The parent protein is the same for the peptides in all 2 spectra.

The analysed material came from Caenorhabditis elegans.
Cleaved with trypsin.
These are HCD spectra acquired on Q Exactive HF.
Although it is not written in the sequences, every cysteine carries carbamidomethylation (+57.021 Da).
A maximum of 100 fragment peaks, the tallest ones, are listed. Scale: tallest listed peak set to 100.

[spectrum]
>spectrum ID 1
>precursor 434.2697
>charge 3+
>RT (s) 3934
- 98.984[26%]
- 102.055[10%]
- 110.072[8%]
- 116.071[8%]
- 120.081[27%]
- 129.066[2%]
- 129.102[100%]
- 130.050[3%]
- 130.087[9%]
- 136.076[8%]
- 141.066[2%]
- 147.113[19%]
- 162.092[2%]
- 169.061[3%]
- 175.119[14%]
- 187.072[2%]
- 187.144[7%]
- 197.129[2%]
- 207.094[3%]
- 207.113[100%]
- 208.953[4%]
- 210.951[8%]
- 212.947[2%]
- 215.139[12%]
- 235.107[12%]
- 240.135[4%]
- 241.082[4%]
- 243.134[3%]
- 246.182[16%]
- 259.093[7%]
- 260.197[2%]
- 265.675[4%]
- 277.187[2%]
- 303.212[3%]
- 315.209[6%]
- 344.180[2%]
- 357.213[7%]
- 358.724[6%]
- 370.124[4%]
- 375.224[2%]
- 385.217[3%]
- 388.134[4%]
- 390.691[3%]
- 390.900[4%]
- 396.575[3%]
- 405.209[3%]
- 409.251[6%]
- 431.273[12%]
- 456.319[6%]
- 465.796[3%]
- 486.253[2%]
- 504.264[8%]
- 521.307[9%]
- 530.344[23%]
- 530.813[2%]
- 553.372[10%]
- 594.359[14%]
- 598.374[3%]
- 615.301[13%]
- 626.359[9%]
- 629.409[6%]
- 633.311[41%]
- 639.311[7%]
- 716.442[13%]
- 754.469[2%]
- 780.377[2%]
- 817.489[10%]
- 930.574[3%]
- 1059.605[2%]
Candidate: IKELTSVVQKR (confidence 99%)
Ion assignments:
530.344,y(4)
175.119,y(1)
594.359,y(10)++
716.442,y(6)
431.273,y(3)
102.055,immonium E
817.489,y(7)
521.307,y(9)-H2O++
629.409,y(5)
358.724,y(6)++
315.209,y(5)++
409.251,y(7)++
265.675,y(4)++
396.575,y(10)+++
930.574,y(8)
303.212,y(2)
465.796,y(8)++
1059.605,y(9)
Further peaks fit a co-eluting peptide: SFEEEVK [z=2] - y(1) 147.113, b(2) 235.107, y(2) 246.182, y(3) 375.224, y(4) 504.264, y(5) 633.311, y(6) 780.377

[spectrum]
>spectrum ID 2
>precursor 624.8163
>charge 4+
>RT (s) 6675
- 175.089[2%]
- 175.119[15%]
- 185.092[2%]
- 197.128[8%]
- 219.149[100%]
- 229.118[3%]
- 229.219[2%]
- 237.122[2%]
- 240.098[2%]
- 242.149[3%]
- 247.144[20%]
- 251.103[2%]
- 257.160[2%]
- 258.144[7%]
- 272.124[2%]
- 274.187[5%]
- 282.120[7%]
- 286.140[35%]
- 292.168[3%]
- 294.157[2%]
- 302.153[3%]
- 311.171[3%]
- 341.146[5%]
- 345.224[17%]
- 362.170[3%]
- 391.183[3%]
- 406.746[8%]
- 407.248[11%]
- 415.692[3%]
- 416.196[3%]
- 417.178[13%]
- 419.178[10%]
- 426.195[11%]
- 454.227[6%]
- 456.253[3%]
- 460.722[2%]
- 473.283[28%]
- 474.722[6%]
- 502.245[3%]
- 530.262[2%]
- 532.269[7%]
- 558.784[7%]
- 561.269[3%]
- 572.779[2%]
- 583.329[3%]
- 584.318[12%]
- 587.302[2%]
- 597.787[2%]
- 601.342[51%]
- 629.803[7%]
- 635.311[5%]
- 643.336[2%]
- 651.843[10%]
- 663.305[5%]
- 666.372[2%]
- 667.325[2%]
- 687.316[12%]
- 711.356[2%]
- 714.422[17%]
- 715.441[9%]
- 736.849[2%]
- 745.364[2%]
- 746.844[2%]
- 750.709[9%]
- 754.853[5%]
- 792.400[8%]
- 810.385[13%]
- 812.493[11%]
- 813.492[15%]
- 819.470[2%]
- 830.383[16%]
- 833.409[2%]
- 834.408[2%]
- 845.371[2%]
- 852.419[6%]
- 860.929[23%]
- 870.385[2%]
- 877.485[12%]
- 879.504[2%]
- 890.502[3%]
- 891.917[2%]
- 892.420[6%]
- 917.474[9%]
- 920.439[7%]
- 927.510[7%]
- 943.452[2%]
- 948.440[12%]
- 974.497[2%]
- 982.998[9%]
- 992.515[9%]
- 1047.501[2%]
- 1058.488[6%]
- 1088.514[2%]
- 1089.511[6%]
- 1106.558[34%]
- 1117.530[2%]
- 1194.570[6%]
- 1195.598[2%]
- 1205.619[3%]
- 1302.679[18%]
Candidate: FVDGLMIHSGHPVNDYIQQAVR (confidence 99%)
Ion assignments:
219.149,a(2)
601.342,y(5)
286.140,internal-DGL
1106.558,y(9)
473.283,y(4)
860.929,y(15)++
247.144,b(2)
1302.679,y(11)
714.422,y(6)
345.224,y(3)
175.119,y(1)
810.385,b(15)++
417.178,internal-DGLM
584.318,y(5)-NH3
877.485,y(7)
426.195,internal-PVND
419.178,internal-HSGH
651.843,y(11)++
917.474,y(16)++
992.515,y(8)
750.709,y(20)+++
982.998,y(17)++
792.400,y(14)++
197.128,internal-PV
282.120,internal-HSG
852.419,y(15)-NH3++
1194.570,b(11)
274.187,y(2)
502.245,b(14)+++
362.170,b(3)
456.253,y(4)-NH3
1205.619,y(10)
302.153,internal-GLM
311.171,internal-PVN
242.149,internal-IQ
272.124,internal-VDG
891.917,b(16)++
974.497,y(8)-H2O
643.336,y(11)-NH3++
597.787,b(11)++
257.160,y(2)-NH3

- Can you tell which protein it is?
  Small ribosomal subunit protein uS3 (rps-3, P48152).

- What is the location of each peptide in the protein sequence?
  IKELTSVVQKR (68-78), FVDGLMIHSGHPVNDYIQQAVR (154-175).

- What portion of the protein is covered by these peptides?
  The covered part amounts to 33 of 247 residues (13%).